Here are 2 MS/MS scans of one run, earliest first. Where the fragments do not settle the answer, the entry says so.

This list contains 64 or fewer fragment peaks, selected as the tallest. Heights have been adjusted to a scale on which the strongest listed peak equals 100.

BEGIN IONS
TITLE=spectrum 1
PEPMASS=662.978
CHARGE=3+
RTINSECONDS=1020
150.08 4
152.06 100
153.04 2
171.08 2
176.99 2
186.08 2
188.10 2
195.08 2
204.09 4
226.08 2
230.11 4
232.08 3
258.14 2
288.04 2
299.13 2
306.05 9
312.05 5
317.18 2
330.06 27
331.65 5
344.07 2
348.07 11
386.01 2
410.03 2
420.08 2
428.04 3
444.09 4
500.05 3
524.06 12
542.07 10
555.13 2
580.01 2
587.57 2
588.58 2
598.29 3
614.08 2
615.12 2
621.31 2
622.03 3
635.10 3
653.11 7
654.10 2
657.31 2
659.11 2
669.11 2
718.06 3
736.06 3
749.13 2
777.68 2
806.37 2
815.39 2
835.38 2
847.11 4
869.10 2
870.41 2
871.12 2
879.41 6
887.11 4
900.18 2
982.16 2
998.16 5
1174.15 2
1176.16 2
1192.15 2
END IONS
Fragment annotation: 621.31 y(10)^2+, 879.41 y(14)^2+, 230.11 b(2), 258.14 y(2)-H2O, 806.37 y(13)-NH3^2+, 870.41 y(14)-H2O^2+, 657.31 prec-NH3^3+
First choice: TQEQC[+57.0215]VHNETKNELEK (tentative, 50%); alternatively none of these (tentative, 50%)

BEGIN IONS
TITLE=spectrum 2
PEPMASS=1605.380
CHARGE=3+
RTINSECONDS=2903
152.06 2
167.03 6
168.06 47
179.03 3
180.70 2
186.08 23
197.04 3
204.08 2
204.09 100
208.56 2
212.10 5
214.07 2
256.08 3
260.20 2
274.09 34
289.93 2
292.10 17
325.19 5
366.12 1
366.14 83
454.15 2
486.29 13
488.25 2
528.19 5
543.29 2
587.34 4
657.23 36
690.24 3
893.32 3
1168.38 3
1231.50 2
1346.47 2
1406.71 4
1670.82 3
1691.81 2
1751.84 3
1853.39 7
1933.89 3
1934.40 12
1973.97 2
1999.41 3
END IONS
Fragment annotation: none made
First choice: no peptide assigned

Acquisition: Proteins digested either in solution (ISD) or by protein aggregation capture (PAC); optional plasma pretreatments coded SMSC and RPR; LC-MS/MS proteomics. Proteolysis: trypsin. Fragmentation = HCD.